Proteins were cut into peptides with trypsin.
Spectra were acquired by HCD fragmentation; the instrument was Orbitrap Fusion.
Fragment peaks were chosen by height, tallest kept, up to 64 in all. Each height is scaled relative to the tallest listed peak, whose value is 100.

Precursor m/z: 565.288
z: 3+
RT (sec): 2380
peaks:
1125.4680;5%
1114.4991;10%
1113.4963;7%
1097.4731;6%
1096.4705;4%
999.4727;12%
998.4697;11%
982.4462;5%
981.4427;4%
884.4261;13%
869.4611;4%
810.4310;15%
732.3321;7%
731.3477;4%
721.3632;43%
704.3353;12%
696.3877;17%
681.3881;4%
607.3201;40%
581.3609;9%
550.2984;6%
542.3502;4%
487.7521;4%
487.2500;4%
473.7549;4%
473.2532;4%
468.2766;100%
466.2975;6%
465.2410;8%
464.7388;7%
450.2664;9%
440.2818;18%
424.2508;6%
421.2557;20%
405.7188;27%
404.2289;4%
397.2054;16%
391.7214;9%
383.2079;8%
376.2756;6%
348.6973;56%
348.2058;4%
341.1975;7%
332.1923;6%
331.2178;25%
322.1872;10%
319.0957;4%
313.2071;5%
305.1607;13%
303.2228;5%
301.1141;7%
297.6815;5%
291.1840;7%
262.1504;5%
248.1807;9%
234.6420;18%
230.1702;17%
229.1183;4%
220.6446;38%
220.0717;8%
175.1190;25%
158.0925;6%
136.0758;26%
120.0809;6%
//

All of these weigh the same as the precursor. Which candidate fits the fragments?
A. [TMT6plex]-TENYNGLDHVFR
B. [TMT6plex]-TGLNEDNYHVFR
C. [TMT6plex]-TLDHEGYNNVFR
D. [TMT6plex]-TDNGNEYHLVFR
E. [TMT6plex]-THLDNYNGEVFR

E fits best. Ion matches (b and y): 4 for A, 4 for B, 7 for C, 5 for D and 19 for E.

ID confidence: confident
Fragment annotation: 468.2766 b2, 348.6973 b4(2+), 721.3632 y6, 607.3201 y5, 405.7188 b5(2+), 136.0758 immonium Y, 331.2178 b1, 175.1190 y1, 421.2557 y3, 234.6420 b2(2+), 440.2818 a2, 230.1702 cleaved tag, 696.3877 b4, 397.2054 b5-NH3(2+), 810.4310 b5, 884.4261 y7, 305.1607 y2-NH3, 704.3353 y6-NH3, 999.4727 y8 13C, 998.4697 y8, 322.1872 y2, 1114.4991 y9 13C, 581.3609 b3, 450.2664 b2-H2O, 1113.4963 y9, 291.1840 b3(2+), 301.1141 int NGE, 550.2984 y4, 120.0809 immonium F, 158.0925 y1-NH3, 303.2228 a1, 982.4462 y8-NH3 13C, 487.7521 b6(2+) 13C, 229.1183 int LD, 487.2500 b6(2+), 981.4427 y8-NH3, 1096.4705 y9-NH3, 404.2289 y3-NH3